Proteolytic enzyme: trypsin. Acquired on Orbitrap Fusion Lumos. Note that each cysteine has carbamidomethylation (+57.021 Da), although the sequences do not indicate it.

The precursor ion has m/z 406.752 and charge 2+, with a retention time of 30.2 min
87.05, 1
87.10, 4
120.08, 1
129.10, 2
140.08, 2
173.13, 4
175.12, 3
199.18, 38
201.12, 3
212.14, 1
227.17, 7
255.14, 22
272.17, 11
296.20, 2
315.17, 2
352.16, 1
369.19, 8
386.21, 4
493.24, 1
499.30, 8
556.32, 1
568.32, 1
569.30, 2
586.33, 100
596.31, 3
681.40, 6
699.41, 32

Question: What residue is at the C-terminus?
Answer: R, that is, arginine.

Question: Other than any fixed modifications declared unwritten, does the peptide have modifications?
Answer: None to report.

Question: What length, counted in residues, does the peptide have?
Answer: 7 residues in total.

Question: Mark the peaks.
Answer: {"y1 +R": 175.12, "y2 +P": 272.17, "y3 +N": 386.21, "y4 +L": 499.30, "y5 +S": 586.33, "y6 +L": 699.41, "b2 +IL": 227.17, "y2-NH3": 255.14, "y3-NH3": 369.19, "y5-H2O": 568.32, "y5-NH3": 569.30, "y6-H2O": 681.40, "b3-H2O": 296.20, "a2": 199.18, "int(LS-CO)": 173.13, "int(LS)": 201.12, "int(SLN)": 315.17, "imm N": 87.05}

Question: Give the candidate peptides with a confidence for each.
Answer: {"ILSLNPR": "99%"}

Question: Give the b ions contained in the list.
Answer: b2.

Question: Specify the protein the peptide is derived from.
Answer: Zinc finger, SWIM domain protein (Fjoh_4732, A5FAP2), residues 365 to 371.